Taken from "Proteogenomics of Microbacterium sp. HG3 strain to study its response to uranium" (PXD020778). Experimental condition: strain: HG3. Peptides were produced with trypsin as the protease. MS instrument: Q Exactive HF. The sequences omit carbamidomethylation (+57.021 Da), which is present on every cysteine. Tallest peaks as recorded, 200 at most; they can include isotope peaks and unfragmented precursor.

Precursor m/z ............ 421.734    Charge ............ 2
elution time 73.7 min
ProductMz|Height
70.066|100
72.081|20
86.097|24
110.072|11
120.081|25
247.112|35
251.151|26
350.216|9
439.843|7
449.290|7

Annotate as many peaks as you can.
P immonium 70.066; V immonium 72.081; L/I immonium 86.097; H immonium 110.072; F immonium 120.081; y2+ 247.112; b2+ 251.151; b3+ 350.216; b4+ 449.290

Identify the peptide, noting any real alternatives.
HLVVFPM
How sure: strong, 95%